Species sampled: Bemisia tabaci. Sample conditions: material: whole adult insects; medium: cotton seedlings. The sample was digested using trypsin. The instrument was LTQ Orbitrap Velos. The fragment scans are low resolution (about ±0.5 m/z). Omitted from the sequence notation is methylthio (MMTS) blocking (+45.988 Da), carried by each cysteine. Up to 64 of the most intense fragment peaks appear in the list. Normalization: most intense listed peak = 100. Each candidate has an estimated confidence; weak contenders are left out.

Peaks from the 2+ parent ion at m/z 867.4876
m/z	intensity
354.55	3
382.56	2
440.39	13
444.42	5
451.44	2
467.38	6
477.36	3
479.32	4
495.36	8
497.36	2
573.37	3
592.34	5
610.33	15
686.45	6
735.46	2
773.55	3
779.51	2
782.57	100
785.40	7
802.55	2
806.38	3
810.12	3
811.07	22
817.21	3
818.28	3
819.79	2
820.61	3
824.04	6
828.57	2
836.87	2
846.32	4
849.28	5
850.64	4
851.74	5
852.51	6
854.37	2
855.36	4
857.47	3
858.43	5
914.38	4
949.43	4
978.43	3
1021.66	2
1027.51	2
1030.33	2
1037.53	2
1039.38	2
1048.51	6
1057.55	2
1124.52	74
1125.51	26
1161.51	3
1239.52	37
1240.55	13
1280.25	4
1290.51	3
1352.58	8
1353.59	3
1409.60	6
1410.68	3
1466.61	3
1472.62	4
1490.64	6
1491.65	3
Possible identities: {"LGPGGLDPLEVLESLPK": 0.99}
PTMs: none | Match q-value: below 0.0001
Fragment annotation:
| m/z | ion |
|---|---|
| 495.36 | b6 |
| 573.37 | y5 |
| 592.34 | b7-H2O |
| 610.33 | b7 |
| 686.45 | y6 |
| 782.57 | y15++ |
| 785.40 | y7 |
| 811.07 | y16++ |
| 914.38 | y8 |
| 949.43 | b10 |
| 1027.51 | y9 |
| 1030.33 | b11-H2O |
| 1048.51 | b11 |
| 1124.52 | y10 |
| 1125.51 | y10 13C |
| 1161.51 | b12 |
| 1239.52 | y11 |
| 1240.55 | y11 13C |
| 1290.51 | b13 |
| 1352.58 | y12 |
| 1353.59 | y12 13C |
| 1409.60 | y13 |
| 1410.68 | y13 13C |
| 1466.61 | y14 |
| 1472.62 | b15-H2O |
| 1490.64 | b15 |
| 1491.65 | b15 13C |